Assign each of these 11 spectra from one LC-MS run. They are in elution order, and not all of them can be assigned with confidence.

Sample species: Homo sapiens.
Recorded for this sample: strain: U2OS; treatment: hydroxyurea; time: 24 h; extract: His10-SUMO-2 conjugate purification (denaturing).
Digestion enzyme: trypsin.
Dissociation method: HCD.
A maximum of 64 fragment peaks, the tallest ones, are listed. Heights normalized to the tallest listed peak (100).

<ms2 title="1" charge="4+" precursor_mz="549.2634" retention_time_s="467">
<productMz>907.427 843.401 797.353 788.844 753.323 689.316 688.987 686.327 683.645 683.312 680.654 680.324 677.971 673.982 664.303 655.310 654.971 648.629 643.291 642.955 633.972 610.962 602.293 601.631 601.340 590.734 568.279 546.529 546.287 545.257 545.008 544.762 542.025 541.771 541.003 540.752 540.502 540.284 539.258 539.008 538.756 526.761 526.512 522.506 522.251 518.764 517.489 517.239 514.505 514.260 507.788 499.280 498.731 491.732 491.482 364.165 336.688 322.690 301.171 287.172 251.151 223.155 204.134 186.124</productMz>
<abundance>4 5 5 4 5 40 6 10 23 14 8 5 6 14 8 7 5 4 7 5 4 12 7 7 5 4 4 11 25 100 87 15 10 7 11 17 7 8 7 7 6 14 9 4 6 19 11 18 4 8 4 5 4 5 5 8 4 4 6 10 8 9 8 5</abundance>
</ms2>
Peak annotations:
mz,ion
186.124,y(2)-H2O
204.134,y(2)
223.155,a(2)
251.151,b(2)
301.171,b(5)++
336.688,b(6)++
364.165,y(3)
499.280,b(9)-NH3++
507.788,b(9)++
544.762,precursor-H2O++++
545.008,precursor-NH3++++
545.257,precursor-NH3++++ iso1
590.734,y(9)++
610.962,b(15)+++
648.629,y(16)+++
664.303,b(16)+++
683.312,b(17)+++
683.645,b(17)+++ iso1
686.327,y(17)+++
753.323,y(12)-NH3++
788.844,y(13)-NH3++
797.353,y(13)++
907.427,b(15)-NH3++
Proposed sequence: HLRGHASVRPC(cam)RC(cam)NEC(cam)GK - probable
Observed mass: 2193.024 Da; Residues the ladder does not order: R3-H5, S7-R9, P10-E15

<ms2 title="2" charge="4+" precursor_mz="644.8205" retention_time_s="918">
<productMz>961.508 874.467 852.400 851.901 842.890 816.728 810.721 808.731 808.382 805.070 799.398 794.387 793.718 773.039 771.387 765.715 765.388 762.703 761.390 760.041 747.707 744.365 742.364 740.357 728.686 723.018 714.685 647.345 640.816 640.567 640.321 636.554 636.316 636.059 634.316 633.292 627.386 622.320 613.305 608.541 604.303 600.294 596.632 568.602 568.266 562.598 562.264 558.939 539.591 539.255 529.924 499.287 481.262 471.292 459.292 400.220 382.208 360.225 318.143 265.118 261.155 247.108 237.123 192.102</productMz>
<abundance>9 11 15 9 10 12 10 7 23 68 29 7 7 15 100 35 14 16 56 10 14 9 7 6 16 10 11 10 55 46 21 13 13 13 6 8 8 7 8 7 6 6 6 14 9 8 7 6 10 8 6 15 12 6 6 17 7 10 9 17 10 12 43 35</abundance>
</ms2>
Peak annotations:
mz,ion
237.123,a(2)
247.108,b(2)-H2O
261.155,y(2)
265.118,b(2)
318.143,b(3)-H2O
400.220,int(TAVQ)
481.262,y(8)++
539.255,b(14)+++
539.591,b(14)+++ iso1
568.266,b(15)+++
568.602,b(15)+++ iso1
640.321,precursor-H2O++++
640.567,precursor-NH3++++
640.816,precursor-NH3++++ iso1
647.345,y(5)
714.685,y(18)+++
744.365,y(6)-NH3
747.707,y(19)+++
761.390,y(6)
771.387,y(20)+++
805.070,y(21)+++
808.382,b(14)++
810.721,b(21)+++
842.890,b(15)-H2O++
851.901,b(15)++
852.400,b(15)++ iso1
874.467,y(7)
961.508,y(8)
Proposed sequence: YTAVQRNSSEREGHSINTRENK - probable
Observed mass: 2575.253 Da; Residues the ladder does not order: Q5-H14, T18-E20

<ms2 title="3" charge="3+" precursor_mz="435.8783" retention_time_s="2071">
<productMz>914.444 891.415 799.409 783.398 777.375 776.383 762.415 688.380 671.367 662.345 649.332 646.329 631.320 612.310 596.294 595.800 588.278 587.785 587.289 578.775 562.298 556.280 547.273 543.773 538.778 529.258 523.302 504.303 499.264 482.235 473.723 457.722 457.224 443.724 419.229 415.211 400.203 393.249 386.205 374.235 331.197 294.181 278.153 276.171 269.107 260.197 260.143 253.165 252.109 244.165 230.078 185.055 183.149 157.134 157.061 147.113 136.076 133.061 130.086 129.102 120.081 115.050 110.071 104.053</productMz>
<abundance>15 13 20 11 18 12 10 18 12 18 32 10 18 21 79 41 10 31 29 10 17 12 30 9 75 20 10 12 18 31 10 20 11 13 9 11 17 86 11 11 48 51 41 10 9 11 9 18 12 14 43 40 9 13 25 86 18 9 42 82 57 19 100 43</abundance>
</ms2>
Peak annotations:
mz,ion
104.053,immonium M
110.071,immonium H
120.081,immonium F
129.102,y(1)-H2O
130.086,y(1)-NH3
147.113,y(1)
230.078,b(2)
252.109,int(NH)
260.143,y(2)-H2O
269.107,int(HM)
278.153,y(2)
415.211,y(3)
473.723,y(7)-NH3++
482.235,y(7)++
499.264,b(4)
529.258,y(4)
538.778,y(8)++
587.785,y(9)-NH3++
596.294,y(9)++
646.329,b(5)
777.375,b(6)
891.415,b(7)
Proposed sequence: NN(deam)IRFMNHMK - possible or N(deam)NIRFMNHMK - possible
The doubt is over which residue is modified.
Observed mass: 1304.613 Da

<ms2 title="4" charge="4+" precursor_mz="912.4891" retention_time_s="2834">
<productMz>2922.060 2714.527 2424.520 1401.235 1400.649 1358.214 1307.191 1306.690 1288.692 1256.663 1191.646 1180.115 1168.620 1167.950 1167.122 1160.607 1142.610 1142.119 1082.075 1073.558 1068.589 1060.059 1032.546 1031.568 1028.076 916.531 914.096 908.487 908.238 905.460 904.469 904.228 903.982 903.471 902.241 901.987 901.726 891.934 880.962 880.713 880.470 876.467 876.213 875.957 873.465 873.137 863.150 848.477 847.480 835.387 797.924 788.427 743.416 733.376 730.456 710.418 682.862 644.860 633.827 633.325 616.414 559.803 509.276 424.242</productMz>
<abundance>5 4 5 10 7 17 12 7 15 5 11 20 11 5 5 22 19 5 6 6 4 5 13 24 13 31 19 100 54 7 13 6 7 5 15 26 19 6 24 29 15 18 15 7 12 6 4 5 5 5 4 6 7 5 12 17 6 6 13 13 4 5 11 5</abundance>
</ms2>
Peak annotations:
mz,ion
424.242,b(7)++
509.276,b(9)-H2O++
559.803,b(10)-H2O++
616.414,y(5)
633.325,b(11)++
633.827,b(11)++ iso1
644.860,y(10)++
682.862,b(12)++
710.418,b(6)
730.456,y(6)
733.376,b(13)++
847.480,b(7)
848.477,b(7) iso1
873.465,y(30)++++
908.238,precursor-NH3++++
908.487,precursor-NH3++++ iso1
916.531,y(7)
1031.568,y(8)
1073.558,b(19)-NH3++
1082.075,b(19)++
1142.119,y(19)++
1142.610,y(9)-H2O
1160.607,y(9)
1180.115,b(21)++
1191.646,y(20)++
1288.692,y(10)
1306.690,y(22)++
1307.191,y(22)++ iso1
Proposed sequence: RPELLTHSTTEVTQPRTNTPVKEDWNVRITK - probable
Observed mass: 3645.927 Da; Residues the ladder does not order: P2-T6, S8-T9, T10-E11, Q14-T19, P20-V21, V27-K31

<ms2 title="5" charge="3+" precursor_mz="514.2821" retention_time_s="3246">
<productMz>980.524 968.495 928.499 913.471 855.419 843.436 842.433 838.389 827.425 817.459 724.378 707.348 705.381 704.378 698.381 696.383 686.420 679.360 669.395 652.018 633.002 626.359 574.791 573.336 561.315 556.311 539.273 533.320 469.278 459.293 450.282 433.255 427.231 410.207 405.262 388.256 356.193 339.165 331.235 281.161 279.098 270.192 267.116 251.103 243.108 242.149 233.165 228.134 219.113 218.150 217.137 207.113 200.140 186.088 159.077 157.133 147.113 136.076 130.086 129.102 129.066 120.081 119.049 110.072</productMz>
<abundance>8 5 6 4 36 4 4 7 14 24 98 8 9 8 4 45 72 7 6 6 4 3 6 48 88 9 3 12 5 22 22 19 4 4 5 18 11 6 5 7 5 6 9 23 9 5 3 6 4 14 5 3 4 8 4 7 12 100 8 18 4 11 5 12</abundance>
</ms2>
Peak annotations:
mz,ion
129.066,int(AG)
129.102,y(1)-H2O
130.086,y(1)-NH3
136.076,immonium Y
147.113,y(1)
186.088,int(NA)
200.140,y(2)-H2O
218.150,y(2)
228.134,int(LN)
242.149,int(AGL)
243.108,int(NAG)
270.192,b(2)
281.161,b(4)++
331.235,y(3)
356.193,int(LNAG)
388.256,y(4)
405.262,a(3)
433.255,b(3)
459.293,y(5)
533.320,a(4)
556.311,y(6)-NH3
561.315,b(4)
573.336,y(6)
669.395,y(7)-NH3
686.420,y(7)
696.383,a(5)
707.348,b(5)-NH3
724.378,b(5)
817.459,y(8)
827.425,a(6)
838.389,b(6)-NH3
855.419,b(6)
968.495,b(7)
980.524,y(9)
Proposed sequence: RLYQYMLNAGLAK - confident
Observed mass: 1539.824 Da; Residues the ladder does not order: R1-L2

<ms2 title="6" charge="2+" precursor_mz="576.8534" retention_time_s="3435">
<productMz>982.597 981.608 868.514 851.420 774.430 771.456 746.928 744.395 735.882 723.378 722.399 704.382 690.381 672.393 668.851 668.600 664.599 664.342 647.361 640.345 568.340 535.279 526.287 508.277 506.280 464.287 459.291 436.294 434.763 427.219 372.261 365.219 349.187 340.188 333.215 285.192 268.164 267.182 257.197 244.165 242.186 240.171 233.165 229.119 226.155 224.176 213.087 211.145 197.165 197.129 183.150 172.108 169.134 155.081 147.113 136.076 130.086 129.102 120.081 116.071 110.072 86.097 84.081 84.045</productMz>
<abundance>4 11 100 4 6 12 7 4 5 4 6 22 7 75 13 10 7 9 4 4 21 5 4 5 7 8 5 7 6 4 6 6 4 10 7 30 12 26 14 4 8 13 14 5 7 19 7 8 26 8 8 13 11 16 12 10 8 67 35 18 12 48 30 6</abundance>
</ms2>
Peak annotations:
mz,ion
84.045,immonium E-H2O
84.081,immonium K-NH3
86.097,immonium L/I
129.102,y(1)-H2O
130.086,y(1)-NH3
147.113,y(1)
169.134,int(PV-CO)
172.108,b(1)
183.150,int(LP-CO)
197.129,int(PV)
211.145,int(LP)
257.197,a(2)
267.182,b(2)-H2O
268.164,b(2)-NH3
285.192,b(2)
333.215,y(3)
340.188,int(PLE)
365.219,b(3)-NH3
427.219,int(PLES)
434.763,y(8)++
464.287,b(4)-NH3
526.287,int(PLESV)
568.340,precursor-NH3++
672.393,y(6)
771.456,y(7)
868.514,y(8)
981.608,y(9)
Proposed sequence: (carb)-KLPVPLESVK - confident
Observed mass: 1151.692 Da; Residues the ladder does not order: P5-E7, S8-V9

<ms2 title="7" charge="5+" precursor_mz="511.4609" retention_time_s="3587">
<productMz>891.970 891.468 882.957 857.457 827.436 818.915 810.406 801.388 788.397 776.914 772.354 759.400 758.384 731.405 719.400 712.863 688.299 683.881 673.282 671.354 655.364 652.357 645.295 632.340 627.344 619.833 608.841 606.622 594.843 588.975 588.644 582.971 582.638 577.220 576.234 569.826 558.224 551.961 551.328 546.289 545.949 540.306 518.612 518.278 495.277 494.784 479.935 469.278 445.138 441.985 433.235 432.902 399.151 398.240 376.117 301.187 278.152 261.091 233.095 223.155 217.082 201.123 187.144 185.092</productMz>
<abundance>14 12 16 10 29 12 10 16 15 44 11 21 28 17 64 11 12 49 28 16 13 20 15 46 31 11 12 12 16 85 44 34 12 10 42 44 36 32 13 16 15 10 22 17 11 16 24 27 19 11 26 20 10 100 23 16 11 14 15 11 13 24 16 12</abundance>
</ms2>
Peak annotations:
mz,ion
233.095,a(2)
261.091,b(2)
376.117,b(3)
479.935,y(13)+++
518.278,y(14)+++
518.612,y(14)+++ iso1
551.961,y(15)+++
558.224,b(5)-H2O
569.826,y(10)++
576.234,b(5)
627.344,y(11)++
645.295,a(6)
673.282,b(6)
683.881,y(12)++
719.400,y(13)++
772.354,b(7)
776.914,y(14)++
827.436,y(15)++
882.957,y(16)-NH3++
891.468,y(16)++
891.970,y(16)++ iso1
Proposed sequence: MEDISPVQTDALDSVRERLHGGK - confident
Observed mass: 2552.268 Da; Residues the ladder does not order: M1-E2, I4-S5, S14-K23

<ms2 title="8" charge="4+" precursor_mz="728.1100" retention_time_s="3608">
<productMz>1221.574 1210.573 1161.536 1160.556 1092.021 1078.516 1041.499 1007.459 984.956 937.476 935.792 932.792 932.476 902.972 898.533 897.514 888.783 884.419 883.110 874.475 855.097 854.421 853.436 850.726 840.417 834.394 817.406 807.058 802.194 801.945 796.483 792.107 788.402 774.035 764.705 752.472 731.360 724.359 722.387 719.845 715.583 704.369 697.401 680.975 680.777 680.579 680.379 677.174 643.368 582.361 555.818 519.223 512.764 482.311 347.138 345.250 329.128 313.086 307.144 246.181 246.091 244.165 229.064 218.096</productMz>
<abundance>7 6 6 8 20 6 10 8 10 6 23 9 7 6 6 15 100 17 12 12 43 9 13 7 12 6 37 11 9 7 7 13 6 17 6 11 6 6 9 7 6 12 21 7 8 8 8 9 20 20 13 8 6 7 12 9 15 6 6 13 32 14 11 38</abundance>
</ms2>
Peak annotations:
mz,ion
218.096,a(2)
229.064,b(2)-NH3
246.091,b(2)
246.181,y(2)
329.128,b(3)-H2O
345.250,y(3)
347.138,b(3)
482.311,y(4)
680.379,y(6)-NH3
697.401,y(6)
722.387,y(12)++
788.402,y(19)+++
817.406,b(7)
853.436,y(14)++
855.097,y(21)+++
888.783,y(22)+++
897.514,y(8)
902.972,y(15)++
932.476,y(23)+++
Proposed sequence: NMTLSNRC(cam)QVFDRFQDTVSQHVVK - confident
Observed mass: 2908.411 Da; Residues the ladder does not order: L4-S5, N6-R7, C8-Q9, F11-D12, R13-D16, T17-V18, S19-Q20, V23-K24
Another precursor seems to contribute: GLPDAHLGLPPGLAK, 2+, precursor 728.42. Ions: y(6) 582.361, b(7) 704.369, y(8) 752.472, b(9) 874.475

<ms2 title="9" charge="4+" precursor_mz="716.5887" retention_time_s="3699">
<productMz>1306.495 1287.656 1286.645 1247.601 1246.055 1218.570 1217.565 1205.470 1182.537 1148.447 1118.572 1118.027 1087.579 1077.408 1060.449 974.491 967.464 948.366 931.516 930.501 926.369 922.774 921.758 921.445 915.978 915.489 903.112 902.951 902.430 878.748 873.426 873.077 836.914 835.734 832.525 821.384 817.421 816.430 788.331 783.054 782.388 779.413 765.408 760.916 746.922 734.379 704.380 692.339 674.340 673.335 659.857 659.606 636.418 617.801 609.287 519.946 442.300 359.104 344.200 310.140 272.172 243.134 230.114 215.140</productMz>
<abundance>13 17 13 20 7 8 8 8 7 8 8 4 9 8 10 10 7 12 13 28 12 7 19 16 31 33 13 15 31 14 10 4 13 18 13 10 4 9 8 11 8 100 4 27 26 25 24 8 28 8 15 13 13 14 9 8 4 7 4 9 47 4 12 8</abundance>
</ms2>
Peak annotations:
mz,ion
230.114,b(3)
272.172,y(2)
519.946,y(12)+++
609.287,y(9)-NH3++
617.801,y(9)++
674.340,y(10)++
779.413,y(12)++
782.388,y(19)+++
835.734,y(20)+++
836.914,y(13)++
878.748,y(21)+++
902.430,y(14)++
921.445,y(23)+++
1060.449,b(10)
1217.565,y(9)-NH3
1218.570,y(9)-NH3 iso1
1306.495,b(12)
Proposed sequence: TGAEC(cam)GRQAEMDPILWYRQEAEPR - probable
Observed mass: 2862.326 Da; Residues the ladder does not order: G2-A3, G6-E10, P13-I14, W16-E22, P23-R24

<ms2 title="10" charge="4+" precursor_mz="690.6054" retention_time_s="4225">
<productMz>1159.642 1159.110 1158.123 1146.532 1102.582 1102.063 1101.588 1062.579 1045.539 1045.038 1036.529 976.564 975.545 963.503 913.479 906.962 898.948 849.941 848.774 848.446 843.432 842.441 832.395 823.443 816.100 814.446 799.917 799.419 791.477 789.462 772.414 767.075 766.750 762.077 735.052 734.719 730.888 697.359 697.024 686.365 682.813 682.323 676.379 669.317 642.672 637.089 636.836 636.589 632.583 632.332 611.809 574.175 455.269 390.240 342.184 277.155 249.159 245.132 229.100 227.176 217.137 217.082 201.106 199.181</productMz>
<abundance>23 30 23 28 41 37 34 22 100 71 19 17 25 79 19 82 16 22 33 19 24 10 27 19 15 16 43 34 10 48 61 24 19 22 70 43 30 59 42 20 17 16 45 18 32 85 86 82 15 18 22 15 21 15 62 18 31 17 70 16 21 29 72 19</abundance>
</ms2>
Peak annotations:
mz,ion
217.082,b(2)
342.184,int(PML)
390.240,int(LLY)
455.269,int(PMLL)
636.589,y(21)++++
636.836,y(21)++++ iso1
637.089,y(21)++++ iso2
642.672,y(16)+++
697.024,y(17)+++
697.359,y(17)+++ iso1
730.888,y(12)++
734.719,y(18)+++
735.052,y(18)+++ iso1
772.414,y(19)+++
799.419,y(13)++
799.917,y(13)++ iso1
816.100,y(20)+++
848.446,y(21)+++
848.774,y(21)+++ iso1
849.941,y(14)++
906.962,y(15)++
963.503,y(16)++
1036.529,y(17)-NH3++
1045.038,y(17)++
1045.539,y(17)++ iso1
1101.588,y(18)++
1158.123,y(19)++
Proposed sequence: DTPMLLYLNTHTALEQMRRQAEK - probable
Observed mass: 2758.392 Da; Residues the ladder does not order: D1-T2, T12-K23

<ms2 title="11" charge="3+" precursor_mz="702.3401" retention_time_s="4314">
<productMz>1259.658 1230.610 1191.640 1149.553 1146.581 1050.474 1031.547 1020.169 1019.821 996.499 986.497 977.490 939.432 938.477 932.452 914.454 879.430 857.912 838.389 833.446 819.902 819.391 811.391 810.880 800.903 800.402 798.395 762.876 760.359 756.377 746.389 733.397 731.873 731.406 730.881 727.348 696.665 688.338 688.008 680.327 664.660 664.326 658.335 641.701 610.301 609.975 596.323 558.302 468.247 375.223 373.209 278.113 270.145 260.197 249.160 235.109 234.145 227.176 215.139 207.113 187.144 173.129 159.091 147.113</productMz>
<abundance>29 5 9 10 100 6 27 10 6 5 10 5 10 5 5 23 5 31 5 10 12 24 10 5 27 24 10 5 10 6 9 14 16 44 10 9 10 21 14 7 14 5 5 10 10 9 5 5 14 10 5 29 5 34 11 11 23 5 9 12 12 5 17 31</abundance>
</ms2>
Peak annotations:
mz,ion
147.113,y(1)
234.145,y(2)
278.113,b(2)
468.247,y(4)
609.975,y(15)+++
658.335,y(11)++
664.326,b(11)-H2O++
696.665,precursor-NH3+++
731.873,y(12)++
760.359,y(6)
800.402,y(13)++
800.903,y(13)++ iso1
810.880,b(13)-NH3++
819.391,b(13)++
857.912,y(14)++
914.454,y(15)++
Proposed sequence: (carb)-AYLDHFSRALQYEYASK - confident
Observed mass: 2103.998 Da; Residues the ladder does not order: A1-Y2, S7-Q11, Y12-E13, Y14-A15